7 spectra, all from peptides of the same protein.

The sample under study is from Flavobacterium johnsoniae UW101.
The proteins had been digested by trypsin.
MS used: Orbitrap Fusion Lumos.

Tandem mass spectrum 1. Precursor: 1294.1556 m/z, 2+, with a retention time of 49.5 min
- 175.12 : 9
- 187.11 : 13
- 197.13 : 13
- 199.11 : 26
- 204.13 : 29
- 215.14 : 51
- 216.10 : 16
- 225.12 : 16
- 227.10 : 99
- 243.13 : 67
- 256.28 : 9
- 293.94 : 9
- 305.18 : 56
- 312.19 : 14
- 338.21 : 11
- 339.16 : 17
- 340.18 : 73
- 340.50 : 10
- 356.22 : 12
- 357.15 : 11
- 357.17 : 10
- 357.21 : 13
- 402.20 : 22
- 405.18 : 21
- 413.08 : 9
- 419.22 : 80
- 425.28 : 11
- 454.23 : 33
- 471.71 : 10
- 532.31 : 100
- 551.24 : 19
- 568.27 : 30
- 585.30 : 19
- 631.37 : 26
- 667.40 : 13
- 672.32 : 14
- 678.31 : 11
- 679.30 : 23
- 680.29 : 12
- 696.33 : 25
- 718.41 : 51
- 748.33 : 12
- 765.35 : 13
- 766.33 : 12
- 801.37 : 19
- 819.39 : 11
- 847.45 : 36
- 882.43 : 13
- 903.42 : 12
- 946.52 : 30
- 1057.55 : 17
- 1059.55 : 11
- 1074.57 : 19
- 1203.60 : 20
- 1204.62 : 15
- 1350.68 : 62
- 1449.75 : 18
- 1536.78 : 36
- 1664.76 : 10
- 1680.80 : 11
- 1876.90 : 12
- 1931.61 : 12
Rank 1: EILPELNNQSVFEQVESVLNTGK
Probability correct: 99%
Other candidates: -
Annotated peaks:
* 187.11 = y2-NH3
* 199.11 = PE-CO internal
* 204.13 = y2
* 215.14 = a2
* 216.10 = QS internal
* 225.12 = b2-H2O
* 227.10 = PE internal
* 243.13 = b2
* 305.18 = y3
* 338.21 = b3-H2O
* 339.16 = ELN-H2O internal
* 340.18 = LPE internal
* 356.22 = b3
* 357.15 = NNQ internal
* 357.17 = ELN internal
* 402.20 = y4-NH3
* 405.18 = FEQ internal
* 419.22 = y4
* 454.23 = PELN internal
* 532.31 = y5
* 568.27 = PELNN internal
* 631.37 = y6
* 696.33 = PELNNQ internal
* 718.41 = y7
* 847.45 = y8
* 946.52 = y9
* 1057.55 = y10-NH3
* 1074.57 = y10
* 1203.60 = y11
* 1350.68 = y12
* 1449.75 = y13
* 1536.78 = y14

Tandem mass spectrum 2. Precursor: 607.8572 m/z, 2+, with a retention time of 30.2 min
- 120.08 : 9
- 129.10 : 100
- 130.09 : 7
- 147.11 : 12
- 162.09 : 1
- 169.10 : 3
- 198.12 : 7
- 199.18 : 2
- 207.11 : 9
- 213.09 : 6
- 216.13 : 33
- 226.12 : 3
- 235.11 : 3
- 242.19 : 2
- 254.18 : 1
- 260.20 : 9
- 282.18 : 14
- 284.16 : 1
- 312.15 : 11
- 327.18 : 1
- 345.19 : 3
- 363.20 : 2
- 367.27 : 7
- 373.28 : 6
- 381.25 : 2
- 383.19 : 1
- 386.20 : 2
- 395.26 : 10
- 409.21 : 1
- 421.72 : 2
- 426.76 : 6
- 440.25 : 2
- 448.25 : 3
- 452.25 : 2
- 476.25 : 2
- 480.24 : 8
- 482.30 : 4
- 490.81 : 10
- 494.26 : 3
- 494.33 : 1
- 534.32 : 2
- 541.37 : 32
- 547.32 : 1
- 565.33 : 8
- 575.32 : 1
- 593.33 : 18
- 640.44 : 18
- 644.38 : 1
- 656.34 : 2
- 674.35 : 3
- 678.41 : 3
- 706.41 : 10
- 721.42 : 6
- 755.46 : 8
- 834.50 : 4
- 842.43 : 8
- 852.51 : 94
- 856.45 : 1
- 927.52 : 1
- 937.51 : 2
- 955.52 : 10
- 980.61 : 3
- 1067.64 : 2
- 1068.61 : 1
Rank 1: FSKPDVPALIK
Probability correct: 99%
Other candidates: -
Annotated peaks:
* 120.08 = imm F
* 129.10 = y1-H2O
* 130.09 = y1-NH3
* 147.11 = y1
* 169.10 = PA internal
* 198.12 = SK-H2O internal
* 207.11 = a2
* 213.09 = PD internal
* 216.13 = SK internal
* 235.11 = b2
* 242.19 = y2-H2O
* 260.20 = y2
* 282.18 = PAL internal
* 312.15 = PDV internal
* 345.19 = b3-H2O
* 363.20 = b3
* 373.28 = y3
* 381.25 = VPAL internal
* 383.19 = DVPA internal
* 386.20 = b7 2+
* 395.26 = PALI internal
* 409.21 = PDVP internal
* 421.72 = b8 2+
* 426.76 = y8 2+
* 440.25 = KPDV internal
* 480.24 = PDVPA internal
* 482.30 = y9-NH3 2+
* 490.81 = y9 2+
* 534.32 = y10 2+
* 541.37 = y5
* 593.33 = PDVPAL internal
* 640.44 = y6
* 656.34 = b6-H2O
* 674.35 = b6
* 755.46 = y7
* 834.50 = y8-H2O
* 842.43 = b8
* 852.51 = y8
* 927.52 = a9
* 937.51 = b9-H2O
* 955.52 = b9
* 980.61 = y9
* 1067.64 = y10
* 1068.61 = b10

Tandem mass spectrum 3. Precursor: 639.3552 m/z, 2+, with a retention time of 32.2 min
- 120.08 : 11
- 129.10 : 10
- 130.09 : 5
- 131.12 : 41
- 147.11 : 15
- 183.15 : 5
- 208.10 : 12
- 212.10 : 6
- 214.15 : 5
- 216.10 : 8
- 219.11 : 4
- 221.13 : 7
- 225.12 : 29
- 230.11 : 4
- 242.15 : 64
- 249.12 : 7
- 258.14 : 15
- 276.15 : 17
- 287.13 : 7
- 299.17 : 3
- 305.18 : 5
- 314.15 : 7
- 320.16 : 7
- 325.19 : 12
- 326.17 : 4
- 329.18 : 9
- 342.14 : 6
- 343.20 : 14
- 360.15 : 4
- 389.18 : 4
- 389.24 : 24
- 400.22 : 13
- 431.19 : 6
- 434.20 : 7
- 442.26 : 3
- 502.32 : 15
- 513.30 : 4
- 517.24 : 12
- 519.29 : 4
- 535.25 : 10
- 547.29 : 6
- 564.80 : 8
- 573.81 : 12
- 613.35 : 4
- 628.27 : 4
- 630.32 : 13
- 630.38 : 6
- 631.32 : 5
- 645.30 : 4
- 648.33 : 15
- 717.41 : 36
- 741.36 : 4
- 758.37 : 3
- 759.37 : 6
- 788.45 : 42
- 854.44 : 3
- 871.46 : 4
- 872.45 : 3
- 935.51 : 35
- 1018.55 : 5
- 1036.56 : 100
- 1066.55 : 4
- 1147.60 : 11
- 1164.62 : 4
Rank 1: IQTFASQIIEK
Probability correct: 99%
Other candidates: -
Annotated peaks:
* 120.08 = imm F
* 129.10 = y1-H2O
* 130.09 = y1-NH3
* 147.11 = y1
* 212.10 = QT-H2O internal
* 214.15 = a2
* 216.10 = SQ internal
* 219.11 = FA internal
* 221.13 = TF-CO internal
* 225.12 = b2-NH3
* 230.11 = QT internal
* 242.15 = b2
* 249.12 = TF internal
* 258.14 = y2-H2O
* 276.15 = y2
* 287.13 = ASQ internal
* 320.16 = TFA internal
* 325.19 = b3-H2O
* 326.17 = b3-NH3
* 329.18 = SQI internal
* 343.20 = b3
* 389.24 = y3
* 400.22 = ASQI internal
* 434.20 = FASQ internal
* 442.26 = SQII internal
* 502.32 = y4
* 573.81 = y10-H2O 2+
* 613.35 = y5-NH3
* 630.32 = b6-H2O
* 630.38 = y5
* 648.33 = b6
* 717.41 = y6
* 758.37 = b7-H2O
* 759.37 = b7-NH3
* 788.45 = y7
* 871.46 = b8-H2O
* 872.45 = b8-NH3
* 935.51 = y8
* 1018.55 = y9-H2O
* 1036.56 = y9
* 1147.60 = y10-NH3
* 1164.62 = y10

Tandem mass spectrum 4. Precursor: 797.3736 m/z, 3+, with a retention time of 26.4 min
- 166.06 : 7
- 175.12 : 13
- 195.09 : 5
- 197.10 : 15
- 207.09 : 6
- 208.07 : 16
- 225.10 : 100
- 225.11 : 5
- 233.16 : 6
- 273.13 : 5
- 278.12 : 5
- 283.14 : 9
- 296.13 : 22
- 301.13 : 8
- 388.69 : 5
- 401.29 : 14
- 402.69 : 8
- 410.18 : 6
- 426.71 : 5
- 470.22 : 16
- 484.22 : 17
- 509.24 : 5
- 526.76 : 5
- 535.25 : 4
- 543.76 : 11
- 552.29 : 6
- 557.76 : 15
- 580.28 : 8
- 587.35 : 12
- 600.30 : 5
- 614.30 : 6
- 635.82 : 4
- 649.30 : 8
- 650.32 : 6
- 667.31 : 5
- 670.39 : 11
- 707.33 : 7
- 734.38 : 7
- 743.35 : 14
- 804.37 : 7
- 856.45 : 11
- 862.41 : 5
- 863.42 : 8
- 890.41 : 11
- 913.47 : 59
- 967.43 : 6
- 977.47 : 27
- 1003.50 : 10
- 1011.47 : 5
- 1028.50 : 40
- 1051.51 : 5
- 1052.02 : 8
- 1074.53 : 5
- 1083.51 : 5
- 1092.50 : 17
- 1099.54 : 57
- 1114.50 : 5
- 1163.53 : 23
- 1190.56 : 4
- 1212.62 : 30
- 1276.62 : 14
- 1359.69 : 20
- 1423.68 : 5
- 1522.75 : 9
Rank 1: SHANKEHYFLADGGEM[Oxidation]GELIR
Probability correct: 99%
Other candidates: -
Annotated peaks:
* 175.12 = y1
* 197.10 = a2
* 207.09 = b2-H2O
* 225.10 = b2
* 273.13 = HY-CO internal
* 278.12 = b3-H2O
* 296.13 = b3
* 301.13 = HY internal
* 401.29 = y3
* 402.69 = b7 2+
* 410.18 = b4
* 484.22 = b8 2+
* 509.24 = NKEH internal
* 557.76 = b9 2+
* 587.35 = y5
* 614.30 = b10 2+
* 649.30 = b6-H2O
* 667.31 = b6
* 670.39 = y6-CH4SO
* 707.33 = b12 2+
* 734.38 = y6
* 804.37 = b7
* 856.45 = y8-CH4SO
* 862.41 = y15 2+
* 863.42 = y7
* 913.47 = y9-CH4SO
* 967.43 = b8
* 977.47 = y9
* 1028.50 = y10-CH4SO
* 1051.51 = y19-CH4SO 2+
* 1052.02 = y19-CH4SO 2+ 13C
* 1083.51 = y19 2+
* 1092.50 = y10
* 1099.54 = y11-CH4SO
* 1114.50 = b9
* 1163.53 = y11
* 1212.62 = y12-CH4SO
* 1276.62 = y12
* 1359.69 = y13-CH4SO
* 1423.68 = y13
* 1522.75 = y14-CH4SO

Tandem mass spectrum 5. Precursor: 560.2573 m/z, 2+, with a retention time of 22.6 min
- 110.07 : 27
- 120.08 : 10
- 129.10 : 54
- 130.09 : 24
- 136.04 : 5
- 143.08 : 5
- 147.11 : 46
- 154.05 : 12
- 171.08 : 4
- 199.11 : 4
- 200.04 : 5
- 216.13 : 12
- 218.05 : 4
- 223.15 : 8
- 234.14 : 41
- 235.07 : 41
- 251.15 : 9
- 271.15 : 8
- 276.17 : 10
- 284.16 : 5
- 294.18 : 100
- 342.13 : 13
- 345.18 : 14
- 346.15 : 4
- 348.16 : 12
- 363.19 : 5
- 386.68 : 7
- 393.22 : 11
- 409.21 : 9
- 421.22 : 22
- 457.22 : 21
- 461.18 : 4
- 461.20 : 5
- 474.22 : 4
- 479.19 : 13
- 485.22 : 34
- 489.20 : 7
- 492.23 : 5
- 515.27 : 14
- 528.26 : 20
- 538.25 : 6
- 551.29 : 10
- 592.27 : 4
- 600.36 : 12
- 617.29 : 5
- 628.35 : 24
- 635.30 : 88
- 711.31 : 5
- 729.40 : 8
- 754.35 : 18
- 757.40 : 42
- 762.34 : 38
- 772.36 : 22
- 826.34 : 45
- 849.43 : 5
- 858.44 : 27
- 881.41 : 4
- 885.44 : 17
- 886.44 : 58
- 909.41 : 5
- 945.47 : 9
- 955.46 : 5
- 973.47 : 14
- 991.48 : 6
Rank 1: SM[Oxidation]IHPEDFK
Probability correct: 99%
Other candidates: -
Annotated peaks:
* 110.07 = imm H
* 120.08 = imm F
* 129.10 = y1-H2O
* 130.09 = y1-NH3
* 147.11 = y1
* 171.08 = b2-CH4SO
* 223.15 = IH-CO internal
* 235.07 = b2
* 251.15 = IH internal
* 276.17 = y2-H2O
* 284.16 = b3-CH4SO
* 294.18 = y2
* 342.13 = PED internal
* 348.16 = b3
* 386.68 = y6 2+
* 409.21 = y3
* 421.22 = b4-CH4SO
* 457.22 = a4
* 479.19 = HPED internal
* 485.22 = b4
* 489.20 = PEDF internal
* 528.26 = p-CH4SO 2+
* 538.25 = y4
* 617.29 = y5-H2O
* 635.30 = y5
* 711.31 = b6
* 754.35 = y6-H2O
* 762.34 = b7-CH4SO
* 772.36 = y6
* 826.34 = b7
* 885.44 = y7
* 909.41 = b8-CH4SO
Looks chimeric with: RNPFIEESK, charge 2, m/z 560.29; its peaks: y2 234.14, b2 271.15, y3 363.19, y4 492.23, b4 515.27, b5 628.35, b6 757.40, y7 849.43, b7 886.44, b8 973.47

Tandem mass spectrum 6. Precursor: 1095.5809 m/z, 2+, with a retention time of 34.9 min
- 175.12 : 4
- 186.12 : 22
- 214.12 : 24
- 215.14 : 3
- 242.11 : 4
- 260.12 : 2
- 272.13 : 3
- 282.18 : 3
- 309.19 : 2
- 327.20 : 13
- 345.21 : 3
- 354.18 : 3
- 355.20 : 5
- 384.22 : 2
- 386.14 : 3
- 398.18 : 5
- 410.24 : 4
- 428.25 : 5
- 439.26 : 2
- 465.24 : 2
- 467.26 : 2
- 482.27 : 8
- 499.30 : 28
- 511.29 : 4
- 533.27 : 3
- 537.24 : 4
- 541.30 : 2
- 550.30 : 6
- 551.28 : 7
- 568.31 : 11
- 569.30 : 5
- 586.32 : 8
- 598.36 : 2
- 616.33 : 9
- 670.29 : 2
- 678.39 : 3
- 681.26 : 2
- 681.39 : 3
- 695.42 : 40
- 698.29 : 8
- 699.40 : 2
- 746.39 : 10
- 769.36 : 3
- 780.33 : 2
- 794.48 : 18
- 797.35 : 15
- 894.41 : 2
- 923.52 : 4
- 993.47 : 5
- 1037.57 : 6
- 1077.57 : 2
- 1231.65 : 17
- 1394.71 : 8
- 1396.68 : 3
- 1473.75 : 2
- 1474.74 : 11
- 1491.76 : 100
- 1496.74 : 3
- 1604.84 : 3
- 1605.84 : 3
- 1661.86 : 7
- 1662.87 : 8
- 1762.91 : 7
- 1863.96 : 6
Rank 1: NVLTTGIPYHGNEVPVPLNR
Probability correct: 99%
Other candidates: -
Annotated peaks:
* 175.12 = y1
* 186.12 = a2
* 214.12 = b2
* 215.14 = LT internal
* 242.11 = TTG-H2O internal
* 260.12 = TTG internal
* 272.13 = y2-NH3
* 309.19 = b3-H2O
* 327.20 = b3
* 398.18 = PYH internal
* 410.24 = b4-H2O
* 428.25 = b4
* 482.27 = y4-NH3
* 499.30 = y4
* 511.29 = b5-H2O
* 568.31 = b6-H2O
* 569.30 = b6-NH3
* 586.32 = b6
* 598.36 = y5
* 616.33 = y11 2+
* 678.39 = y6-NH3
* 681.39 = b7-H2O
* 695.42 = y6
* 698.29 = PYHGNE internal
* 699.40 = b7
* 746.39 = y13 2+
* 794.48 = y7
* 923.52 = y8
* 1037.57 = y9
* 1077.57 = y10-NH3
* 1231.65 = y11
* 1394.71 = y12
* 1396.68 = b13
* 1473.75 = y13-H2O
* 1474.74 = y13-NH3
* 1491.76 = y13
* 1604.84 = y14
* 1605.84 = y14 13C
* 1661.86 = y15
* 1662.87 = y15 13C
* 1762.91 = y16
* 1863.96 = y17

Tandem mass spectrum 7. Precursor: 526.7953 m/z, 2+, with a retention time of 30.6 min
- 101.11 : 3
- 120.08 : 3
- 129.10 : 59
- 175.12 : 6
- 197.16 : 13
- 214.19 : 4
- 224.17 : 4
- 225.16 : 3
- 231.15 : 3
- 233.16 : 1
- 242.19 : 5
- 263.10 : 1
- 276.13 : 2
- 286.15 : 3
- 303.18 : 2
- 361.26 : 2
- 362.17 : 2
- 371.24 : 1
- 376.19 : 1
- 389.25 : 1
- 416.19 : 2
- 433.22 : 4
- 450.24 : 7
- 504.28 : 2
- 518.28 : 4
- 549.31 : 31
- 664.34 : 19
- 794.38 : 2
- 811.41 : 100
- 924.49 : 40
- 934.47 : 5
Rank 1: KIFDVFQR
Probability correct: 99%
Other candidates: -
Annotated peaks:
* 101.11 = a1
* 120.08 = imm F
* 175.12 = y1
* 214.19 = a2
* 224.17 = b2-H2O
* 225.16 = b2-NH3
* 242.19 = b2
* 263.10 = FD internal
* 276.13 = FQ internal
* 286.15 = y2-NH3
* 303.18 = y2
* 361.26 = a3
* 362.17 = FDV internal
* 371.24 = b3-H2O
* 376.19 = IFD internal
* 389.25 = b3
* 433.22 = y3-NH3
* 450.24 = y3
* 504.28 = b4
* 518.28 = p-NH3 2+
* 549.31 = y4
* 664.34 = y5
* 794.38 = y6-NH3
* 811.41 = y6
* 924.49 = y7

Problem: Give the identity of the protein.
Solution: histidine kinase (Fjoh_4842, A5FAC0).

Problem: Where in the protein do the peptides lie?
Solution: SHANKEHYFLADGGEMGELIR (2-22), EILPELNNQSVFEQVESVLNTGK (349-371), NVLTTGIPYHGNEVPVPLNR (495-514), SMIHPEDFK (866-874), IQTFASQIIEK (1125-1135), FSKPDVPALIK (1234-1244), KIFDVFQR (1285-1292).

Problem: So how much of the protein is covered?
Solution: 103 out of 1339 residues (8%).